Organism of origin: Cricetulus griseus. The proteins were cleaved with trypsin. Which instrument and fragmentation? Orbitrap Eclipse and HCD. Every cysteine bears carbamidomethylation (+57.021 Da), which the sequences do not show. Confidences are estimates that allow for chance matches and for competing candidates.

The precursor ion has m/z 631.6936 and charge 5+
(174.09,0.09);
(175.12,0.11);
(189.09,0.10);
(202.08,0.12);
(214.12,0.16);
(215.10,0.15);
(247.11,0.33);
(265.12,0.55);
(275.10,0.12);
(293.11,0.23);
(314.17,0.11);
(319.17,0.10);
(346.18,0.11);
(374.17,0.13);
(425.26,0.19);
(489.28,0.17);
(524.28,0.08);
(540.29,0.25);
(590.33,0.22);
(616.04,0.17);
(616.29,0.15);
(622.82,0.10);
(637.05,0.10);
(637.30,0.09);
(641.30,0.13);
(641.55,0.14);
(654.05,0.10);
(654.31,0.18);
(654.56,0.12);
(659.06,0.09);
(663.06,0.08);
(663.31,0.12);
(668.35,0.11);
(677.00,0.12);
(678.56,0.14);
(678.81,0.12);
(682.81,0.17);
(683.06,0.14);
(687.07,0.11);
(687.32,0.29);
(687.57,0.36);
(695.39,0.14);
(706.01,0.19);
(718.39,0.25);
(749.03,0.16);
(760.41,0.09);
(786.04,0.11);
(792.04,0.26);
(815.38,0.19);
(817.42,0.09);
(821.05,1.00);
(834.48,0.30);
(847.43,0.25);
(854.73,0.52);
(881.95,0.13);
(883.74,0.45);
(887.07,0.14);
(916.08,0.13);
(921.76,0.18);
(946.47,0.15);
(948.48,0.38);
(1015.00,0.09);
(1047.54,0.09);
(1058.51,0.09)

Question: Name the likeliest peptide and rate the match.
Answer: EYVNSTSEESHEEDEIRPVQQQDLHR, probability 99%

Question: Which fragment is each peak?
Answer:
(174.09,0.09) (internal-NS-28);
(175.12,0.11) (y1);
(189.09,0.10) (internal-ST);
(202.08,0.12) (internal-NS);
(214.12,0.16) (internal-VN);
(215.10,0.15) (?);
(247.11,0.33) (?);
(265.12,0.55) (a2);
(275.10,0.12) (b2-18);
(293.11,0.23) (b2);
(314.17,0.11) (?);
(319.17,0.10) (?);
(346.18,0.11) (?);
(374.17,0.13) (b3-18);
(425.26,0.19) (y3);
(489.28,0.17) (?);
(524.28,0.08) (?);
(540.29,0.25) (y4);
(590.33,0.22) (?);
(616.04,0.17) (?);
(616.29,0.15) (?);
(622.82,0.10) (?);
(637.05,0.10) (?);
(637.30,0.09) (?);
(641.30,0.13) (?);
(641.55,0.14) (?);
(654.05,0.10) (?);
(654.31,0.18) (?);
(654.56,0.12) (?);
(659.06,0.09) (?);
(663.06,0.08) (?);
(663.31,0.12) (?);
(668.35,0.11) (y5);
(677.00,0.12) (y16^3);
(678.56,0.14) (?);
(678.81,0.12) (?);
(682.81,0.17) (?);
(683.06,0.14) (?);
(687.07,0.11) (?);
(687.32,0.29) (?);
(687.57,0.36) (?);
(695.39,0.14) (y11^2);
(706.01,0.19) (y17^3);
(718.39,0.25) (?);
(749.03,0.16) (y18^3);
(760.41,0.09) (?);
(786.04,0.11) (?);
(792.04,0.26) (y19^3);
(815.38,0.19) (?);
(817.42,0.09) (y13^2);
(821.05,1.00) (y20^3);
(834.48,0.30) (?);
(847.43,0.25) (?);
(854.73,0.52) (y21^3);
(881.95,0.13) (y14^2);
(883.74,0.45) (y22^3);
(887.07,0.14) (?);
(916.08,0.13) (?);
(921.76,0.18) (y23^3);
(946.47,0.15) (y15^2);
(948.48,0.38) (?);
(1015.00,0.09) (y16^2);
(1047.54,0.09) (?);
(1058.51,0.09) (y17^2)
Likely co-fragmented peptide: VDVTEQTGLSGR (2+), giving b2 at 215.10; b3 at 314.17; y3 at 319.17; y5 at 489.28; y6 at 590.33; y7 at 718.39; y8 at 847.43; y9 at 948.48; y10 at 1047.54